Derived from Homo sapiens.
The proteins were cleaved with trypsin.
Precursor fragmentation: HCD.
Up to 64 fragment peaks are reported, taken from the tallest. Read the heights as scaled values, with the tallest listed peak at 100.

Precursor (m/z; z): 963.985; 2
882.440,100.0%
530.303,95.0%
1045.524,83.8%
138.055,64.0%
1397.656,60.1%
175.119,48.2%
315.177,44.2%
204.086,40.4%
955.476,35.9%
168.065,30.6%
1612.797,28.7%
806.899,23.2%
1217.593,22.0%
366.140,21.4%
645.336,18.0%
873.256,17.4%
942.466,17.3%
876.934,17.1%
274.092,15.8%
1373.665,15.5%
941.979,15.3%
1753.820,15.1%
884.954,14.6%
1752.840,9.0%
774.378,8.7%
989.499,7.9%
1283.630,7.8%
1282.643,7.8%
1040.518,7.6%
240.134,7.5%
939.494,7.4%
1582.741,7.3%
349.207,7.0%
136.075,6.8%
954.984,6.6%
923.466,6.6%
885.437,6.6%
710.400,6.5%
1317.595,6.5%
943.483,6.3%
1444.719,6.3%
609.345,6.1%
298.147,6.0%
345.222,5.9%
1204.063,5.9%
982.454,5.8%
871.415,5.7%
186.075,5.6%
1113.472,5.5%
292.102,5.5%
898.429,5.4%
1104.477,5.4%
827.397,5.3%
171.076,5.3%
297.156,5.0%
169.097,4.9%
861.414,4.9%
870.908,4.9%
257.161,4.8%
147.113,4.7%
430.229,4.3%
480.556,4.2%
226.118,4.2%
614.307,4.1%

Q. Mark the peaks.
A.
* 175.119 = y1
* 345.222 = y3
* 530.303 = y5
* 645.336 = y6
* 774.378 = y7
* 1045.524 = y10
* 1217.593 = y12
* 1373.665 = y14
* 1444.719 = y15
* 1612.797 = y17
* 806.899 = y17²⁺
* 884.954 = y18²⁺
* 315.177 = b3
* 710.400 = b8
* 882.440 = b10
* 1040.518 = b12
* 1282.643 = b14
* 1397.656 = b15
* 1582.741 = b17
* 827.397 = b18²⁺
* 1752.840 = b19
* 876.934 = b19²⁺
* 257.161 = y2-NH3
* 298.147 = b3-NH3
* 954.984 = p-H2O²⁺
* 955.476 = p-NH3²⁺
* 169.097 = int PA
* 240.134 = int PAA
* 297.156 = int PAAG

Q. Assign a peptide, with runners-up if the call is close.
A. {"SARPAAGVGDTGIEDANAVR": "99%"}

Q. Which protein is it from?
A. Sialic acid-binding Ig-like lectin 9 (SIGLEC9, Q9Y336), residues 377 to 396.